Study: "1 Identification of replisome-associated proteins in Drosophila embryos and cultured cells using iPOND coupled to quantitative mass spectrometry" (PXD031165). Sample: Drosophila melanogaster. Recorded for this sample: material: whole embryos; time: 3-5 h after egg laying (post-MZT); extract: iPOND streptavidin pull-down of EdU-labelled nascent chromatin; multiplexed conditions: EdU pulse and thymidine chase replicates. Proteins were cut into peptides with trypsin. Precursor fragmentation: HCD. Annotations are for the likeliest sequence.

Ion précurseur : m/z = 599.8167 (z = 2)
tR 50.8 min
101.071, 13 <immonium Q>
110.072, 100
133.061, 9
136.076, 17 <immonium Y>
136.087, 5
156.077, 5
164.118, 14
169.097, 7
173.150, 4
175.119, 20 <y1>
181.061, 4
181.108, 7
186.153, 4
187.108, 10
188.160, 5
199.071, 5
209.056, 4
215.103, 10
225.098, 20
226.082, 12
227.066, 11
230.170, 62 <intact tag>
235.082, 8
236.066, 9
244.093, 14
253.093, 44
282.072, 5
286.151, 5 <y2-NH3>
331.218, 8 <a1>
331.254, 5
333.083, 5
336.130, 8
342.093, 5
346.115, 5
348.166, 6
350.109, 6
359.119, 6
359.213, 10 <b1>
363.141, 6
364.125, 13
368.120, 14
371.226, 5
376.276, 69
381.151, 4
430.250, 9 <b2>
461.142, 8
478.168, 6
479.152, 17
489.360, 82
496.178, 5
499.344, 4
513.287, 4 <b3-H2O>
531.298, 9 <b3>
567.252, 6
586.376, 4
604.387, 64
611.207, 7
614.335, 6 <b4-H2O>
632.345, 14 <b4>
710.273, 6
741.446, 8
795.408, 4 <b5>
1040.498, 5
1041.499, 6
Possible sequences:
  [TMT6plex]-EATTYTQR (90%)
Mods: a TMT 6/10/11-plex tag on the N-terminus | Formula: C48[13C]4H84N13[15N]O18 | Monoisotopic mass: 1197.6193 Da | From protein: Fascetto (feo, Q9VZ62) | Species: Drosophila melanogaster